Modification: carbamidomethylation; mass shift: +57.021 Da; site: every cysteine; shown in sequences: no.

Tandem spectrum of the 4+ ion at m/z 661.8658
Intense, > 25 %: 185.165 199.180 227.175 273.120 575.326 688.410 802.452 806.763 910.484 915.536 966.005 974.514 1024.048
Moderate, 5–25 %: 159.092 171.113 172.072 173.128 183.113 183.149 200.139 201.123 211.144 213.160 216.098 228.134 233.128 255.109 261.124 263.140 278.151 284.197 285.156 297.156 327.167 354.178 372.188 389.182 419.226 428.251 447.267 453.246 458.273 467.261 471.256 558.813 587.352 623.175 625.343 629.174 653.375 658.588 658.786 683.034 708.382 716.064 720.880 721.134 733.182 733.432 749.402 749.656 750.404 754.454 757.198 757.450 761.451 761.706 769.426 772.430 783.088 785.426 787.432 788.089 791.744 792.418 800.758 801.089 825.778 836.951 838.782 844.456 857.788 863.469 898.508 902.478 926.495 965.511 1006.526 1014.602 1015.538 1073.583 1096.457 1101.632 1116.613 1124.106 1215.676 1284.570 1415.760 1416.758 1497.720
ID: ILGNTVVQFEKAENSVLNLQGRSK
Confidence: 0.99
Modified residues: none | Elemental formula: C115H194N34O37 | Theoretical neutral mass: 2643.4344 Da | Precursor error: -0.1 ppm | Intensity explained: 65% | Bonds covered: 19 of 23 | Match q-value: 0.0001 | From protein: Vesicle-fusing ATPase 2 (Nsf2, P54351) | Residues: 182-205 | Neutral mass: 2643.434 Da
Peak annotations: {"171.113": "internal LG", "172.072": "internal GN", "173.128": "internal TV-CO", "183.113": "internal TV-H2O", "185.165": "internal VL-CO", "199.180": "a2", "200.139": "internal KA", "201.123": "internal TV", "213.160": "internal VL", "216.098": "internal NT", "227.175": "b2", "228.134": "internal VQ", "255.109": "internal GNT-H2O", "273.120": "internal GNT", "284.197": "b3", "285.156": "internal LGN", "372.188": "internal GNTV", "428.251": "internal TVVQ", "447.267": "y4", "458.273": "y8 2+", "575.326": "y5", "683.034": "y18 3+", "688.410": "y6", "708.382": "y13 2+", "716.064": "y19 3+", "772.430": "y14 2+", "785.426": "y7-NH3", "802.452": "y7", "806.763": "y22 3+", "836.951": "y15 2+", "844.456": "y23 3+", "898.508": "y8-NH3", "910.484": "y16 2+", "915.536": "y8", "965.511": "y17-H2O 2+", "966.005": "y17-NH3 2+", "974.514": "y17 2+", "1014.602": "y9", "1015.538": "y18-NH3 2+", "1024.048": "y18 2+", "1073.583": "y19 2+", "1101.632": "y10", "1124.106": "y20 2+", "1215.676": "y11", "1415.760": "y13", "1416.758": "y13 isotope"}

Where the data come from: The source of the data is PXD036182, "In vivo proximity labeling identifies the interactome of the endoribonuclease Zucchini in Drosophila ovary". The sample comes from Drosophila melanogaster. Sample conditions: material: ovary; genotype: transgenic Zucchini-TurboID; treatment: bait: Zucchini-TurboID; extract: streptavidin-enriched biotinylated peptides. The digest was prepared with trypsin. Data were collected with HCD fragmentation on Orbitrap Eclipse.